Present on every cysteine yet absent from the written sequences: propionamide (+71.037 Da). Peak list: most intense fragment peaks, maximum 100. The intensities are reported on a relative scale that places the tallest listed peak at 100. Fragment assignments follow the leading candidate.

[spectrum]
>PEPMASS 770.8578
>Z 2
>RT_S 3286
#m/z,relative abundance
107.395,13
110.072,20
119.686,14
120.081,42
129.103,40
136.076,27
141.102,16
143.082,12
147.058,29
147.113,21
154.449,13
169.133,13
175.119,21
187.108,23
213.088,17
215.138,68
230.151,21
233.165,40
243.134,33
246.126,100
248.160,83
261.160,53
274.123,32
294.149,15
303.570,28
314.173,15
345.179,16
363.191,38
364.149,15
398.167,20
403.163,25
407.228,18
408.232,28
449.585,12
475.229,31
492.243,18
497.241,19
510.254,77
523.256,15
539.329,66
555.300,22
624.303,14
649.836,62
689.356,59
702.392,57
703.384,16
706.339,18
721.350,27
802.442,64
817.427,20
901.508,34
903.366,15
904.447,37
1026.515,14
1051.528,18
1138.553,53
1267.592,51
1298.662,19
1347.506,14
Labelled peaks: y1 +R (175.12) | y5 (539.33) | y6 +Y (702.39) | y7 +D (817.43) | y8 +S (904.45) | y9 +F (1051.53) | y10 +S (1138.55) | y11 +E (1267.59) | b2 +CV (274.12) | b3 +E (403.16) | a1 (147.06) | a2 (246.13) | int. ESF (364.15) | imm. F (120.08) | imm. Y (136.08)
ID: CVESFSDYPPLGR - 99%
Monoisotopic mass: 1539.7028 Da; Precursor error: -1.1 ppm; Share of listed intensity explained: 33%; Cleavages seen: 8 of 12; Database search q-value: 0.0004; Precursor neutral mass: 1539.701 Da

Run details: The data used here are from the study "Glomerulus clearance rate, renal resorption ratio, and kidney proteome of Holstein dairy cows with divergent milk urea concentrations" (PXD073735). Species of origin: Bos taurus. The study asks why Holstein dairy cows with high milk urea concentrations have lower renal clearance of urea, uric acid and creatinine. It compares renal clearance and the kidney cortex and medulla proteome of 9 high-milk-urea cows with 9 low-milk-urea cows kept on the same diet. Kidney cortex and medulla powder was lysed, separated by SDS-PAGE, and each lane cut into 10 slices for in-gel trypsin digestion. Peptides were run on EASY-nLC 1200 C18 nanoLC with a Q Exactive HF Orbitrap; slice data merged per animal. Proteins were cut into peptides with trypsin. The instrument was Q Exactive HF.